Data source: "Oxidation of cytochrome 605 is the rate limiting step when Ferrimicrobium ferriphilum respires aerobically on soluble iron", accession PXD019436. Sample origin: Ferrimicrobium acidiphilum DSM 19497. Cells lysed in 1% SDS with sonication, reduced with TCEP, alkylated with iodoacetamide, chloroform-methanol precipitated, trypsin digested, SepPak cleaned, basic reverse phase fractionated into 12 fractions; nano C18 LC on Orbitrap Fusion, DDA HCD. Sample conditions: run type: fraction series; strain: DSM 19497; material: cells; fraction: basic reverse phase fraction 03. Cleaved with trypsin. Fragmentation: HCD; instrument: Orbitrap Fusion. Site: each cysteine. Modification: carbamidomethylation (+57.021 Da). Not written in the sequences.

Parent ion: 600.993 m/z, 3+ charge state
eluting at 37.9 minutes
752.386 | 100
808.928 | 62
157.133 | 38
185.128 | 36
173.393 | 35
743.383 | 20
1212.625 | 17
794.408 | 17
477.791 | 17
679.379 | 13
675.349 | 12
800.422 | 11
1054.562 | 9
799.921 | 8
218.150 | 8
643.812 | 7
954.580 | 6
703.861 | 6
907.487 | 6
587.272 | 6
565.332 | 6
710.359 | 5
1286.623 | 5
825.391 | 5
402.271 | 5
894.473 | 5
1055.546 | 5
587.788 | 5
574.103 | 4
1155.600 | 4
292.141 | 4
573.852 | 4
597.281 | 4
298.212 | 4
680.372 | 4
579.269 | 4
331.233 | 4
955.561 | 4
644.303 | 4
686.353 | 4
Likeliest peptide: ALLPGHGTFLDNYALAK
Estimated confidence: secure, 99%
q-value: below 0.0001 | From protein: Uncharacterized protein (FEAC_05160, A0A0D8FYS2) | Cleavage: one end was not made by the enzyme | Order not fixed by the main ion series: A1-L2, A16-K17
Fragment ions:
  157.133 a2
  185.128 b2
  218.150 y2
  292.141 int PGH
  298.212 b3
  331.233 y3
  402.271 y4
  565.332 y5
  597.281 int PGHGTF
  675.349 y12²⁺
  679.379 y6
  703.861 y13²⁺
  743.383 y14-H2O²⁺
  752.386 y14²⁺
  794.408 y7
  799.921 y15-H2O²⁺
  800.422 y15-NH3²⁺
  808.928 y15²⁺
  894.473 b9
  907.487 y8
  1054.562 y9
  1155.600 y10
  1212.625 y11